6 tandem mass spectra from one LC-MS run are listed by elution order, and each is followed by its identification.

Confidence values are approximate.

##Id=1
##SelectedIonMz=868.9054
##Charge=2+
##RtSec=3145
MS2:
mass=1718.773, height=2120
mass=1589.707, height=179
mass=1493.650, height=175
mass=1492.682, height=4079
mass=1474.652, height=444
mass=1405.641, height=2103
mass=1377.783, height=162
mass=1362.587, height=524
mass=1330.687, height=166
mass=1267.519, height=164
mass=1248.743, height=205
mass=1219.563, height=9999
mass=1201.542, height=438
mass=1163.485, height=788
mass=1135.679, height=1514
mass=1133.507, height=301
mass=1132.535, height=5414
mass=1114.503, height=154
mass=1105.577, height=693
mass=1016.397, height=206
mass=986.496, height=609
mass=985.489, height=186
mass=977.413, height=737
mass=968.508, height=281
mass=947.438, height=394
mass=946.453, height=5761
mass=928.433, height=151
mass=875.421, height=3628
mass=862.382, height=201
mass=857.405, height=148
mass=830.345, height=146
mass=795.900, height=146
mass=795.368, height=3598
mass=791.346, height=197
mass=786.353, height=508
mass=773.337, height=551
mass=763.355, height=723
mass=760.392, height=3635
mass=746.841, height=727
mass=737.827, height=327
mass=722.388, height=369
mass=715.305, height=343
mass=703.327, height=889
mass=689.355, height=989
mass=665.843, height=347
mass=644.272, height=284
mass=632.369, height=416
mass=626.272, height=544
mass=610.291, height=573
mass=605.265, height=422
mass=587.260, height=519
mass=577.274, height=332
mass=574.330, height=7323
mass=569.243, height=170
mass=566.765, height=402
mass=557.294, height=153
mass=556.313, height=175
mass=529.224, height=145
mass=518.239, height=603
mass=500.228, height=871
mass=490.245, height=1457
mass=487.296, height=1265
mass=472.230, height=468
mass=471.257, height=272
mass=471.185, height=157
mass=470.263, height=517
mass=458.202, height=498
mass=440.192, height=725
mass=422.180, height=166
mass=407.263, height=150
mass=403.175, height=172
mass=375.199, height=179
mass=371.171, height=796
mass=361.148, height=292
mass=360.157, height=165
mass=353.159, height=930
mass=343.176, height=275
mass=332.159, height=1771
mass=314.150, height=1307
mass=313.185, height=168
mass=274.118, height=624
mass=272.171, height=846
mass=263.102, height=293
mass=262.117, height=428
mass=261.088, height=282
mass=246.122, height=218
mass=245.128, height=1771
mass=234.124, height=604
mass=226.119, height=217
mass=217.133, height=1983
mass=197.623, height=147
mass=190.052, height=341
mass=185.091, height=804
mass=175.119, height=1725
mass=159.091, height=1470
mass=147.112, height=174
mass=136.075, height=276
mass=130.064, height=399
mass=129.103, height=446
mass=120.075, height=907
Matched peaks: [(175.119, "y1"), (487.296, "y4"), (574.330, "y5"), (689.355, "y6"), (760.392, "y7"), (875.421, "y8"), (946.453, "y9"), (1132.535, "y10"), (566.765, "y10++"), (1219.563, "y11"), (610.291, "y11++"), (1405.641, "y12"), (703.327, "y12++"), (1492.682, "y13"), (746.841, "y13++"), (1589.707, "y14"), (795.368, "y14++"), (245.128, "b2"), (332.159, "b3"), (518.239, "b4"), (605.265, "b5"), (791.346, "b6"), (862.382, "b7"), (977.413, "b8"), (1163.485, "b10"), (470.263, "y4-NH3"), (556.313, "y5-H2O"), (557.294, "y5-NH3"), (857.405, "y8-H2O"), (928.433, "y9-H2O"), (1201.542, "y11-H2O"), (1474.652, "y13-H2O"), (737.827, "y13-H2O++"), (786.353, "y14-H2O++"), (314.150, "b3-H2O"), (500.228, "b4-H2O"), (587.260, "b5-H2O"), (773.337, "b6-H2O"), (217.133, "a2"), (490.245, "a4"), (577.274, "a5"), (763.355, "a6"), (185.091, "PS internal"), (246.122, "SW-CO internal"), (274.118, "SW internal"), (313.185, "PSK internal"), (353.159, "PSW-H2O internal"), (361.148, "SWS internal"), (371.171, "PSW internal"), (458.202, "PSWS internal"), (159.091, "immonium W")]
Candidate: FPSWSWADADSPSKR [99%]
Protein match: Autophagy-related protein 3 (SMACR_05399, A0A8S8ZMV5)

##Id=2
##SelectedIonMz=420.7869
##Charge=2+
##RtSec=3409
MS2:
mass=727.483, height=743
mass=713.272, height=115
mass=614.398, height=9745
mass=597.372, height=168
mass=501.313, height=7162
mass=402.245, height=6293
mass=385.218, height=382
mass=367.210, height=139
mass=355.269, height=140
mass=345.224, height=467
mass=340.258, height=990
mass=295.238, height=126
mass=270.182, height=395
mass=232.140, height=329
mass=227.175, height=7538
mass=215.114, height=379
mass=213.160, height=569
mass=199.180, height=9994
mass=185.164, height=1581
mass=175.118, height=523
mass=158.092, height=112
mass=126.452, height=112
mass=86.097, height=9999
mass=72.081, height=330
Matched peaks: [(175.118, "y1"), (232.140, "y2"), (345.224, "y3"), (402.245, "y4"), (501.313, "y5"), (614.398, "y6"), (727.483, "y7"), (227.175, "b2"), (340.258, "b3"), (158.092, "y1-NH3"), (215.114, "y2-NH3"), (385.218, "y4-NH3"), (597.372, "y6-NH3"), (199.180, "a2"), (185.164, "LV-CO internal"), (213.160, "LV internal"), (270.182, "LVG internal"), (72.081, "immonium V"), (86.097, "immonium L/I")]
Candidate: LLLVGLGR [99%]
Protein match: Dynein heavy chain, cytoplasmic (SMACR_00761, A0A8S9A2I0)

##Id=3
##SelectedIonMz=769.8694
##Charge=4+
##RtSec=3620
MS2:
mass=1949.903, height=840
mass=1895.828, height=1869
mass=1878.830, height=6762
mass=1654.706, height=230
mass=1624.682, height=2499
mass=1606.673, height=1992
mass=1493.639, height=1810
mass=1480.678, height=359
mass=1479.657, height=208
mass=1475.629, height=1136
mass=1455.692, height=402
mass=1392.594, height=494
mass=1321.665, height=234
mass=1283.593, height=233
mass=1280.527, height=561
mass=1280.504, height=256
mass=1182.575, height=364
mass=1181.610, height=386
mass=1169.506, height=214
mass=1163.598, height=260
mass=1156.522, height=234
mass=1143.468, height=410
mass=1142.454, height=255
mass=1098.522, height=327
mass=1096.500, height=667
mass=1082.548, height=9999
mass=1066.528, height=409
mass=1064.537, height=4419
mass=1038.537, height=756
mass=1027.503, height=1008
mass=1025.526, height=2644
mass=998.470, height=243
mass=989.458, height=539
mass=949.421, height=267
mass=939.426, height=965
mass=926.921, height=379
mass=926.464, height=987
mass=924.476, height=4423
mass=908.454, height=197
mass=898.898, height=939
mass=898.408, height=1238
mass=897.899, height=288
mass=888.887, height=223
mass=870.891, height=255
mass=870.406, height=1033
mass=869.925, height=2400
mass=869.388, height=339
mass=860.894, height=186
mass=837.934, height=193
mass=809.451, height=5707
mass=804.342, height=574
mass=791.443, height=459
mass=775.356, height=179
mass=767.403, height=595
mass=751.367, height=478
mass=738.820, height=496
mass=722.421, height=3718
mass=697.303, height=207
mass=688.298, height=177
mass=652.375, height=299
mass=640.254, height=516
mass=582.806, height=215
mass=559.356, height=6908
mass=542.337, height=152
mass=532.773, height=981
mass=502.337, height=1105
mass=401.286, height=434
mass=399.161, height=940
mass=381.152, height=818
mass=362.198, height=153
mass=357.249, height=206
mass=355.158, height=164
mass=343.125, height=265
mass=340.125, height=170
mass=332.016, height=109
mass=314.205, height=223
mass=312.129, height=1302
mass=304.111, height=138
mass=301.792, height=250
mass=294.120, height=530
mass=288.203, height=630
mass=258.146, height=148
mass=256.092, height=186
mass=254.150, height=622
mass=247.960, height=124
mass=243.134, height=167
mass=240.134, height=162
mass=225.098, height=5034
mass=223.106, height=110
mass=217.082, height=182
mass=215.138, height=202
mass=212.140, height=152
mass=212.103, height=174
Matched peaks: [(288.203, "y2"), (401.286, "y3"), (502.337, "y4"), (559.356, "y5"), (722.421, "y6"), (809.451, "y7"), (924.476, "y8"), (1025.526, "y9"), (1082.548, "y10"), (1181.610, "y11"), (225.098, "b2"), (312.129, "b3"), (399.161, "b4"), (1142.454, "b11"), (640.254, "b12++"), (1392.594, "b13"), (1493.639, "b14"), (1624.682, "b15"), (869.388, "b16++"), (897.899, "b17++"), (1895.828, "b18"), (791.443, "y7-H2O"), (1064.537, "y10-H2O"), (532.773, "y10-H2O++"), (1163.598, "y11-H2O"), (1321.665, "y13-H2O"), (294.120, "b3-H2O"), (381.152, "b4-H2O"), (1475.629, "b14-H2O"), (1606.673, "b15-H2O"), (888.887, "b17-H2O++"), (939.426, "b18-H2O++"), (215.138, "IT internal"), (217.082, "ES internal"), (240.134, "GTV-H2O internal"), (258.146, "GTV internal"), (304.111, "TDS internal")]
Candidate: SHSSPEESETAHITMLGTVGTDSYGTLLR [99%]
Protein match: Ribokinase (SMACR_01807, A0A8S9A899)

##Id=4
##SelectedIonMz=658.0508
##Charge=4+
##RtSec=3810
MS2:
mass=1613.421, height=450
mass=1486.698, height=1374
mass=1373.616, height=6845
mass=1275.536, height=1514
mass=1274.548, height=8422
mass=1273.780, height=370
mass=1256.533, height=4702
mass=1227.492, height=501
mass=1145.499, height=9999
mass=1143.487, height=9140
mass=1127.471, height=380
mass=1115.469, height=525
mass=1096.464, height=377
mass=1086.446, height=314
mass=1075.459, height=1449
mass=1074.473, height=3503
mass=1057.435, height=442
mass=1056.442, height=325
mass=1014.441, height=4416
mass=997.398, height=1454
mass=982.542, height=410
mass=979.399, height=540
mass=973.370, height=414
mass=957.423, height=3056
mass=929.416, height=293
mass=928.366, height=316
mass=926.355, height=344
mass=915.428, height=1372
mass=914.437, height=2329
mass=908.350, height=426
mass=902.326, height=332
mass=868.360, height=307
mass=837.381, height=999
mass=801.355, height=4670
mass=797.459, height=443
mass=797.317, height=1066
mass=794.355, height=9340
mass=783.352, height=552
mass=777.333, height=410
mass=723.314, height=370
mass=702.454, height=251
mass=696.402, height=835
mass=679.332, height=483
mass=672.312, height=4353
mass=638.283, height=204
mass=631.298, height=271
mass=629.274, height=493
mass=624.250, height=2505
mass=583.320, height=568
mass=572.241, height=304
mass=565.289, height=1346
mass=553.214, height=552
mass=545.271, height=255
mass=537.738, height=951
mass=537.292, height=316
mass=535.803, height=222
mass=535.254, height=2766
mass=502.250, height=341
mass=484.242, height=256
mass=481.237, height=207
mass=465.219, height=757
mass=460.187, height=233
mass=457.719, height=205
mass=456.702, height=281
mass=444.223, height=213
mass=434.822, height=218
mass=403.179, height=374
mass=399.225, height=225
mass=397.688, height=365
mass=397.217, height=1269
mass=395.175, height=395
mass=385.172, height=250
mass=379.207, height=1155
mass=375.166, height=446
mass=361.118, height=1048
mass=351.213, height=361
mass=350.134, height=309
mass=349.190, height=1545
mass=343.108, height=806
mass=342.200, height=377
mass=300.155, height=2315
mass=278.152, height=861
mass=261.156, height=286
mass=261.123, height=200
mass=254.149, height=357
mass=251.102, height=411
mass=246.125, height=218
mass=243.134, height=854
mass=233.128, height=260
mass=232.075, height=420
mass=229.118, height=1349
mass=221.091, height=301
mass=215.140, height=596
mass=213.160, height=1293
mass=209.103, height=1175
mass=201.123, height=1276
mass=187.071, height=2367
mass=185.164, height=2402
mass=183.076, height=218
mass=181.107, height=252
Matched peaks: [(278.152, "y2"), (349.190, "y3"), (535.254, "y5"), (672.312, "y6"), (801.355, "y7"), (914.437, "y8"), (457.719, "y8++"), (1074.473, "y9"), (537.738, "y9++"), (1145.499, "y10"), (1274.548, "y11"), (1373.616, "y12"), (1486.698, "y13"), (379.207, "b4"), (565.289, "b5"), (679.332, "b6"), (794.355, "b7"), (397.688, "b7++"), (957.423, "b8"), (1014.441, "b9"), (1143.487, "b10"), (572.241, "b10++"), (261.123, "y2-NH3"), (783.352, "y7-H2O"), (1057.435, "y9-NH3"), (1256.533, "y11-H2O"), (777.333, "b7-NH3"), (351.213, "a4"), (537.292, "a5"), (181.107, "AH-CO internal"), (185.164, "LV-CO internal"), (187.071, "GE internal"), (201.123, "VE-CO internal"), (209.103, "AH internal"), (213.160, "LV internal"), (215.140, "EL-CO internal"), (221.091, "YG internal"), (229.118, "VE internal"), (232.075, "AC[+57.0215] internal"), (243.134, "EL internal"), (300.155, "GEL internal"), (342.200, "ELV internal"), (343.108, "EAC[+57.0215]-H2O internal"), (350.134, "YGE internal"), (361.118, "EAC[+57.0215] internal"), (399.225, "GELV internal"), (460.187, "VEAC[+57.0215] internal"), (553.214, "HWND internal")]
Candidate: AVAHWNDYGELVEAC[+57.0215]IEHGEAMK [99%]
Protein match: pyridoxal 5'-phosphate synthase (glutamine hydrolyzing) (SMACR_04671, A0A8S8ZUG5)

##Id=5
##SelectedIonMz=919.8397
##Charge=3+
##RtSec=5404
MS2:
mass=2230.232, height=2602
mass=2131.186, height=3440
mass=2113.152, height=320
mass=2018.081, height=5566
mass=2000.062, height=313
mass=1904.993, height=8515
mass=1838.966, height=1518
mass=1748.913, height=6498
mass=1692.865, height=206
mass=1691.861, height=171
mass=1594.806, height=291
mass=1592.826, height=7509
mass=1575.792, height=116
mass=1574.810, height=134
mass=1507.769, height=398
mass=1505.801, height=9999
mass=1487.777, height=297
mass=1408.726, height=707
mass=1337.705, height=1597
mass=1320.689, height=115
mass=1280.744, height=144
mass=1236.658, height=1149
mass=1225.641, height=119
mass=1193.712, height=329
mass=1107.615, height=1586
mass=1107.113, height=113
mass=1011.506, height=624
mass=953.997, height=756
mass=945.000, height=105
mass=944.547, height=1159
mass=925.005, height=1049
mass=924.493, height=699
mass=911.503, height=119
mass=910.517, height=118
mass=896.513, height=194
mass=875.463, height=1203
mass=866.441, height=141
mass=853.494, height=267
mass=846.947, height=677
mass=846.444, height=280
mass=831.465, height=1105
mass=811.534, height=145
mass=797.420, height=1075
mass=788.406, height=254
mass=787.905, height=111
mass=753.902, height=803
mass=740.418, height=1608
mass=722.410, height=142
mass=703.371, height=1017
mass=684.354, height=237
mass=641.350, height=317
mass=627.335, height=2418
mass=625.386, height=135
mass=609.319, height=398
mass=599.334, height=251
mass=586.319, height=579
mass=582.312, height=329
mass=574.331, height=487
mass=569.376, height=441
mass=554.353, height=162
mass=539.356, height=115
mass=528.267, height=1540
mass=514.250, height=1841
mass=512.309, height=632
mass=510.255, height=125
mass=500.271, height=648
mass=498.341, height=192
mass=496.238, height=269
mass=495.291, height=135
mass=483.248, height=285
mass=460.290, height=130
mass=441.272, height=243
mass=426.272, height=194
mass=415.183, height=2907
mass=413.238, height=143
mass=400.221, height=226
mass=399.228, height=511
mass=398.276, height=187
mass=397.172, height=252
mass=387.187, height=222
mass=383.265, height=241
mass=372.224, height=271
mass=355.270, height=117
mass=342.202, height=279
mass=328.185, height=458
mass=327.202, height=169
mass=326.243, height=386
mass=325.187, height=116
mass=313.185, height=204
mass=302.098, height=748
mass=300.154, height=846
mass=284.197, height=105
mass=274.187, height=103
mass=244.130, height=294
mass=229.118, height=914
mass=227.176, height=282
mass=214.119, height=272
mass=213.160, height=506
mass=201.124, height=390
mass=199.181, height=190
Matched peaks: [(274.187, "y2"), (460.290, "y4"), (574.331, "y5"), (703.371, "y6"), (831.465, "y7"), (944.547, "y8"), (1107.615, "y9"), (1236.658, "y10"), (1337.705, "y11"), (1408.726, "y12"), (1505.801, "y13"), (1592.826, "y14"), (846.444, "y15++"), (1748.913, "y16"), (924.493, "y17++"), (1904.993, "y18"), (2018.081, "y19"), (2131.186, "y20"), (2230.232, "y21"), (229.118, "b2"), (300.154, "b3"), (415.183, "b4"), (528.267, "b5"), (627.335, "b6"), (740.418, "b7"), (853.494, "b8"), (910.517, "b9"), (1320.689, "y11-NH3"), (1487.777, "y13-H2O"), (1574.810, "y14-H2O"), (1575.792, "y14-NH3"), (787.905, "y14-H2O++"), (788.406, "y14-NH3++"), (866.441, "y16-NH3++"), (2000.062, "y19-H2O"), (2113.152, "y20-H2O"), (1107.113, "y21-NH3++"), (397.172, "b4-H2O"), (510.255, "b5-H2O"), (609.319, "b6-H2O"), (722.410, "b7-H2O"), (201.124, "a2"), (387.187, "a4"), (500.271, "a5"), (599.334, "a6"), (199.181, "IL-CO internal"), (213.160, "IV internal"), (214.119, "GVG internal"), (227.176, "IL internal"), (244.130, "GVS internal"), (284.197, "ILG internal"), (302.098, "DAD internal"), (313.185, "GVGV internal"), (326.243, "IVI internal"), (327.202, "LGVG internal"), (328.185, "DIV internal"), (383.265, "VILG internal"), (400.221, "NSVV internal"), (441.272, "DIVI internal")]
Candidate: LDADIVILGVGVSPATEYLKENSVVR [99%]
Protein match: Rieske domain-containing protein (SMACR_09295, A0A8S9A1D5)

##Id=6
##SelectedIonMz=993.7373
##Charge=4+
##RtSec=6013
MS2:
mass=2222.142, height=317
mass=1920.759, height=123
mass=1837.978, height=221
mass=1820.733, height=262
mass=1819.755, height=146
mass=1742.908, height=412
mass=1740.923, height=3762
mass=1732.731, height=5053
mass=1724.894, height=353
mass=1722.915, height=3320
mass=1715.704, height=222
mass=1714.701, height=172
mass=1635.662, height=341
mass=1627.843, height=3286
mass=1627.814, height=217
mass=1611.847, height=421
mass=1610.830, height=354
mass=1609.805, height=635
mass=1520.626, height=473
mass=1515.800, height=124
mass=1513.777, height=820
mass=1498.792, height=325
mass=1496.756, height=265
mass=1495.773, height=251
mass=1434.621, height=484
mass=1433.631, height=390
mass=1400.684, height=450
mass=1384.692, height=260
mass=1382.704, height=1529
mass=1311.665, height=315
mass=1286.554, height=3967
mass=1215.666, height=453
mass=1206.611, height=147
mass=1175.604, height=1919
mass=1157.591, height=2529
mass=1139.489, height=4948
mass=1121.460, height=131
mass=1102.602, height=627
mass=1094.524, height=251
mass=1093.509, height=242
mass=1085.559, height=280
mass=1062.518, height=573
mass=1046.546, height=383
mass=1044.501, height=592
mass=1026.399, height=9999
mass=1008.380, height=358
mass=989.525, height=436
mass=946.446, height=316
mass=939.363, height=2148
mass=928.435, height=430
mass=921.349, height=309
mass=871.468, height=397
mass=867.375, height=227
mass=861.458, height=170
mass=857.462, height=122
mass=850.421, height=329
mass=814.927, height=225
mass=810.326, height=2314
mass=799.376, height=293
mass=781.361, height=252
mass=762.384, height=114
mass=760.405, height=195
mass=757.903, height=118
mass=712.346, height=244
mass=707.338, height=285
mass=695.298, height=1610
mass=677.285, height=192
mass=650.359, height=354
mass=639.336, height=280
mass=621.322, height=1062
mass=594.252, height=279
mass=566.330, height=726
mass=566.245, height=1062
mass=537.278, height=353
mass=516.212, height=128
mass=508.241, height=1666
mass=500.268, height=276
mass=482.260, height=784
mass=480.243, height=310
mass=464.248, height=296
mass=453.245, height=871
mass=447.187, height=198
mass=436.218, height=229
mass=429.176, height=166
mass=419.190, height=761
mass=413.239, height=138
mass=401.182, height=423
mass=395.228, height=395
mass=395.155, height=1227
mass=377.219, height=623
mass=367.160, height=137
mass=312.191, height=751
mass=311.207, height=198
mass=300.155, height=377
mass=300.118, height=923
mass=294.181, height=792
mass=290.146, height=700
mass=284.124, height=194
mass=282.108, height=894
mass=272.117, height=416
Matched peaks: [(290.146, "y2"), (419.190, "y3"), (695.298, "y5"), (810.326, "y6"), (939.363, "y7"), (1026.399, "y8"), (1139.489, "y9"), (1286.554, "y10"), (1433.631, "y11"), (1635.662, "y13"), (1732.731, "y14"), (1819.755, "y15"), (284.124, "b3"), (639.336, "b6"), (1062.518, "b10"), (1175.604, "b11"), (1627.843, "b16"), (1740.923, "b17"), (1837.978, "b18"), (401.182, "y3-H2O"), (677.285, "y5-H2O"), (921.349, "y7-H2O"), (1008.380, "y8-H2O"), (1121.460, "y9-H2O"), (1714.701, "y14-H2O"), (1715.704, "y14-NH3"), (395.155, "b4-H2O"), (508.241, "b5-H2O"), (621.322, "b6-H2O"), (850.421, "b8-H2O"), (1044.501, "b10-H2O"), (1157.591, "b11-H2O"), (1311.665, "b13-H2O"), (1382.704, "b14-H2O"), (1495.773, "b15-H2O"), (1496.756, "b15-NH3"), (1610.830, "b16-NH3"), (1722.915, "b17-H2O"), (282.108, "SPD-H2O internal"), (294.181, "PIT-H2O internal"), (300.118, "SPD internal"), (300.155, "GEL internal"), (312.191, "PIT internal"), (413.239, "GELI internal"), (447.187, "PDSF internal"), (453.245, "PGAIN internal"), (500.268, "PITTS internal"), (566.330, "PGAINI internal"), (594.252, "PDSFF internal"), (707.338, "PDSFFI internal")]
Candidate: EPGELIQTGHIPGAINIPITTSPDSFFISEDEFEDR [99%]
Protein match: Rhodanese domain-containing protein (SMACR_01709, A0A8S9A5G5)

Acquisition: The sample is from Sordaria macrospora. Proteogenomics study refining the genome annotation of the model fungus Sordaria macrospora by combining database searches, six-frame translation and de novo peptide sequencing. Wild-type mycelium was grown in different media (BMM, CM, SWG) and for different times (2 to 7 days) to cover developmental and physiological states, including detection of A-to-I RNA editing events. Recorded for this sample: strain: R19027 (wild type); genotype: wild type; genome: PRJNA391581; material: mycelium; time: 7 days; medium: BMM liquid medium; method: trypsin digestion, pH 8. Digestion was done with trypsin.